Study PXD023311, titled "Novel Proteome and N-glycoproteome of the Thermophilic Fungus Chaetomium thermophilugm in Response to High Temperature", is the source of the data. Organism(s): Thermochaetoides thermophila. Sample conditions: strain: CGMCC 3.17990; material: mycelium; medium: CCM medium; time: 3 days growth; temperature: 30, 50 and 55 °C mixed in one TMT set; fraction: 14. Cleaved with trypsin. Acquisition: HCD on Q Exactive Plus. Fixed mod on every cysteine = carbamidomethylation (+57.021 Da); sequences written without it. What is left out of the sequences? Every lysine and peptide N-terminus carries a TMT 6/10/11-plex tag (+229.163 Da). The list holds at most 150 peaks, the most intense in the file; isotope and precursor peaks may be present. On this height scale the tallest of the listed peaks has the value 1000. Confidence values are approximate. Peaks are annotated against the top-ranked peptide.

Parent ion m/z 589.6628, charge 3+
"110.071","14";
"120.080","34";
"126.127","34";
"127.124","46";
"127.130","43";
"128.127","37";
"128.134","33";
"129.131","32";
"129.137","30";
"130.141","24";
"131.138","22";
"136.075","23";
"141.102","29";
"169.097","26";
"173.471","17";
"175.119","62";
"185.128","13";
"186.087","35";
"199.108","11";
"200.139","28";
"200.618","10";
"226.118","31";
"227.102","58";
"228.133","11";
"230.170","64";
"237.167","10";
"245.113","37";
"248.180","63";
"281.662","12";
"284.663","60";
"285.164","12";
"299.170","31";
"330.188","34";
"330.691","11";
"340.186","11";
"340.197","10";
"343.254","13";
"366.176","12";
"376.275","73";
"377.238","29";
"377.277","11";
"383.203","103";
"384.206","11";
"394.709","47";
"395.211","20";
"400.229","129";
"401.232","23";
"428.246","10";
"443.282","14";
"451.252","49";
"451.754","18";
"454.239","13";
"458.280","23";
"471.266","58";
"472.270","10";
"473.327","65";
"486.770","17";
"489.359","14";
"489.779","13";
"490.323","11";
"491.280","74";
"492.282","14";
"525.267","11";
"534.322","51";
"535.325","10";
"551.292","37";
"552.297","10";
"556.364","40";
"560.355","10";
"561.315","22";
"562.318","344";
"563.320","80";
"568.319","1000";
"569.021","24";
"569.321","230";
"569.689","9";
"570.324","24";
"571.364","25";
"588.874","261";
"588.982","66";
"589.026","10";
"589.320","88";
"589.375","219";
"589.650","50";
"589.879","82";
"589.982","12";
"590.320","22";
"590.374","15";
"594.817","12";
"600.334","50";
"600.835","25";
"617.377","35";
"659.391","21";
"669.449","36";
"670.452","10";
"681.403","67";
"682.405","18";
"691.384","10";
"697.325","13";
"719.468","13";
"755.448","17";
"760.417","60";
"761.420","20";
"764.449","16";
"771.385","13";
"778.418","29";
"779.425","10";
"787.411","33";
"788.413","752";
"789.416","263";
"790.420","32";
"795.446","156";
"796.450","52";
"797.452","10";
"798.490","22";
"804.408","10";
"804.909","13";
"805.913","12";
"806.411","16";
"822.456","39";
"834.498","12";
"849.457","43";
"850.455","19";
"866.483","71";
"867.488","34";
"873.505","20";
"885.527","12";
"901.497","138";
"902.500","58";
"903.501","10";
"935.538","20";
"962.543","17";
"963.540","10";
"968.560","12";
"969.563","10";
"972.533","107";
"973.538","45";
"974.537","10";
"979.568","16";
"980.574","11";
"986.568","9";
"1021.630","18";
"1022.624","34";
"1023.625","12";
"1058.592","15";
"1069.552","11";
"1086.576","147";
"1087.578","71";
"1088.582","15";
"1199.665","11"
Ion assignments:
175.119 y1
400.229 y3
200.618 y3++
471.266 y4
568.319 y5
284.663 y5++
681.403 y6
795.446 y7
866.483 y8
979.568 y9
377.238 b1
491.280 b2
562.318 b3
788.413 b5
901.497 b6
972.533 b7
1086.576 b8
1199.665 b9
285.164 y2-H2O
383.203 y3-NH3
454.239 y4-NH3
551.292 y5-NH3
778.418 y7-NH3
849.457 y8-NH3
962.543 y9-NH3
594.817 y11-NH3++
771.385 b5-NH3
1069.552 b8-NH3
534.322 a3
760.417 a5
873.505 a6
141.102 internal AP-CO
169.097 internal AP
185.128 internal LA
186.087 internal NA
199.108 internal PE-CO
200.139 internal NL-CO
226.118 internal PQ
227.102 internal PE
228.133 internal NL
299.170 internal LAN
340.186 internal PEL
525.267 internal PELAN
120.080 imm(F)
230.170 tag ion
126.127 reporter ion
127.124 reporter ion
127.130 reporter ion
128.127 reporter ion
128.134 reporter ion
129.131 reporter ion
129.137 reporter ion
130.141 reporter ion
131.138 reporter ion
384.206 y3-NH3 iso1
401.232 y3 iso1
472.270 y4 iso1
492.282 b2 iso1
535.325 a3 iso1
552.297 y5-NH3 iso1
563.320 b3 iso1
569.321 y5 iso1
570.324 y5 iso2
682.405 y6 iso1
761.420 a5 iso1
779.425 y7-NH3 iso1
789.416 b5 iso1
790.420 b5 iso2
796.450 y7 iso1
797.452 y7 iso2
850.455 y8-NH3 iso1
867.488 y8 iso1
902.500 b6 iso1
903.501 b6 iso2
963.540 y9-NH3 iso1
973.538 b7 iso1
974.537 b7 iso2
980.574 y9 iso1
1087.578 b8 iso1
1088.582 b8 iso2
Likeliest peptide: FNAPELANLPAPQR (99%)
Molecular formula: C77[13C]4H128N21[15N]O22; Cleavages seen: 11 of 13; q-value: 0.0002; Order not shown by the fragments: P4-E5, P12-Q13